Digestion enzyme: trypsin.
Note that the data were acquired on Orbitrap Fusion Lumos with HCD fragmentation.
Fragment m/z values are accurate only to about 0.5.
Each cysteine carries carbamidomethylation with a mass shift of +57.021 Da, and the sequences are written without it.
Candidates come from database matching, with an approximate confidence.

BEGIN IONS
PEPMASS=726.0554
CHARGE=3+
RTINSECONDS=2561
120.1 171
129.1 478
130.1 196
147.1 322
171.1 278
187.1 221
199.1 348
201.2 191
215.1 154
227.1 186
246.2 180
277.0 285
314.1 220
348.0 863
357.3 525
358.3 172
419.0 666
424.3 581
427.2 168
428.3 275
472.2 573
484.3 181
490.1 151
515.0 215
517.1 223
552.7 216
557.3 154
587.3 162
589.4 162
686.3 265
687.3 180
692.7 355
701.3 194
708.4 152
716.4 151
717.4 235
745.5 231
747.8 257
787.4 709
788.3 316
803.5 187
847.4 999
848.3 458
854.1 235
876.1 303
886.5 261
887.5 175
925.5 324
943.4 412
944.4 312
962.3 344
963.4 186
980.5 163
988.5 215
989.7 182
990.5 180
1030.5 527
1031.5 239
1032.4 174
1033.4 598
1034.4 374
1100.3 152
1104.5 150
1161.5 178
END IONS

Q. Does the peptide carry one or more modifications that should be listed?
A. No, none.

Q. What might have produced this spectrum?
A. ITKVFSNGADLSGVTEEAPLK (very high)

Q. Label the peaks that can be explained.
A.
mz,ion
120.1,F immonium
129.1,y1-H2O
147.1,y1
187.1,a2
215.1,b2
357.3,y3
358.3,y3 M+1
424.3,b8++ or b4-H2O
428.3,y4
472.2,y9++
517.1,b10++
557.3,y5
589.4,b5
686.3,y6
787.4,y7
788.3,y7 M+1
847.4,b8
848.3,b8 M+1
886.5,y8
887.5,y8 M+1
943.4,y9
944.4,y9 M+1
1030.5,y10
1031.5,y10 M+1
1033.4,b10
1034.4,b10 M+1